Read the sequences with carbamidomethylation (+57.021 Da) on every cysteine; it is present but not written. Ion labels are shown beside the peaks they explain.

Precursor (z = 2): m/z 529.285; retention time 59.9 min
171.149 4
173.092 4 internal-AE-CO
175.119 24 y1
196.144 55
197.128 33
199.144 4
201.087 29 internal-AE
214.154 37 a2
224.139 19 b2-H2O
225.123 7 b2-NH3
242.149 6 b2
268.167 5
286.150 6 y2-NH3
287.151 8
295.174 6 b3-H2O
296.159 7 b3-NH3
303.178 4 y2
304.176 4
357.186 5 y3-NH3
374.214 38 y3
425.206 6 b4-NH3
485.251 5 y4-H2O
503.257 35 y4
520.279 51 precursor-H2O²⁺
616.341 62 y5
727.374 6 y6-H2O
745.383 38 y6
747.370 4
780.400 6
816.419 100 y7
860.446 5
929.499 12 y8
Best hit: QLAELEAQR
P(correct): 99%
Mods: none; Formula: C44H76N14O16; Theoretical neutral mass: 1056.5564 Da; Bond coverage: 8 of 8; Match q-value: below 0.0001; From protein: PslE (pslE, Q9I1N4); Protein positions: 385-393; Observed mass: 1056.555 Da; Residues the ladder does not order: none

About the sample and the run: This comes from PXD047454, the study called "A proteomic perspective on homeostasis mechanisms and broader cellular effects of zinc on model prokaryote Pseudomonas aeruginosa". The sample originates from Pseudomonas aeruginosa PAO1. Digest: trypsin. Which instrument? Q Exactive.